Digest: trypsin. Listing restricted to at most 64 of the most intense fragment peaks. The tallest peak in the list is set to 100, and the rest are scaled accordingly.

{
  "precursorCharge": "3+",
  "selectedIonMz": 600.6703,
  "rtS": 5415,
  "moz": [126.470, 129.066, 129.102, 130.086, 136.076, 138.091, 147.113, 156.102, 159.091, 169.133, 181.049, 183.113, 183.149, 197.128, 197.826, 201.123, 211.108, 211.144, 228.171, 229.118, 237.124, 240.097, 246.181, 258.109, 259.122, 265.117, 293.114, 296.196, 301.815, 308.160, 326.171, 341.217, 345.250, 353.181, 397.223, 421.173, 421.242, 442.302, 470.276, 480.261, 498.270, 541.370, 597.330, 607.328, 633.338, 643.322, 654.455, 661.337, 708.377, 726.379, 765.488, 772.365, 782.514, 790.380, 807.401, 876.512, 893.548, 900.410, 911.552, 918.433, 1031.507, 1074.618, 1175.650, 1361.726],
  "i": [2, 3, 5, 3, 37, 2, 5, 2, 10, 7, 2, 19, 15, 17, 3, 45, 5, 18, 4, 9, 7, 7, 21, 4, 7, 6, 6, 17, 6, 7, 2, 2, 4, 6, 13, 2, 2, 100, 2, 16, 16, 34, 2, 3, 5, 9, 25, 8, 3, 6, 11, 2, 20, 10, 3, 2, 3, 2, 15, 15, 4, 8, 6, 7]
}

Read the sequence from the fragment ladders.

The precursor has m/z 600.6703 and charge 3+, which gives a neutral mass of 1798.989 Da.

We read the y series from the C-terminus, starting from water plus a proton (19.018):
y1 147.113: +128.095 = K
y2 246.181: +99.068 = V
y3 345.250: +99.069 = V
y4 442.302: +97.052 = P
y5 541.370: +99.068 = V
y6 654.455: +113.085 = L/I
y7 782.514: +128.059 = Q
y8 911.552: +129.038 = E
y9 1074.618: +163.066 = Y
From the end of the y ladder to the whole peptide (MH+): 725.38 = a stretch of undetermined residues

b series from the N-terminal end, starting value H+ (1.007):
b2 229.118: +228.111 = perhaps D + L/I, or E + V, or M + P (order unknown)
b3 326.171: +97.053 = P
b(n) 726.379: +400.208 = a stretch of undetermined residues

Sequence with mass gaps: (228.111 Da)P(400.208 Da)YEQLVPVVK. L stands for leucine or isoleucine, which have the same mass.

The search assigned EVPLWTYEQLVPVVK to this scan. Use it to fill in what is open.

- EV: calculated 228.111, observed 228.111
- LWT: calculated 400.211, observed 400.208
Calculated mass 1798.987 Da; observed 1798.989 Da.

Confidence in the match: 0.99
Ions assigned:
129.102: y(1)-H2O
130.086: y(1)-NH3
136.076: imm. Y
147.113: y(1)
159.091: imm. W
169.133: internal VP-CO
183.149: internal PL-CO
197.128: internal VP
201.123: a(2)
211.108: b(2)-H2O
211.144: internal PL
228.171: y(2)-H2O
229.118: b(2)
237.124: internal TY-CO
240.097: internal EQ-H2O
246.181: y(2)
258.109: internal EQ
265.117: internal TY
293.114: internal YE
296.196: internal VPV
308.160: b(3)-H2O
326.171: b(3)
341.217: internal QLV
345.250: y(3)
397.223: internal PLW
421.173: internal YEQ
421.242: b(4)-H2O
442.302: y(4)
498.270: internal PLWT
541.370: y(5)
607.328: b(5)-H2O
654.455: y(6)
661.337: internal PLWTY
708.377: b(6)-H2O
726.379: b(6)
765.488: y(7)-NH3
782.514: y(7)
790.380: internal PLWTYE
893.548: y(8)-H2O
911.552: y(8)
1074.618: y(9)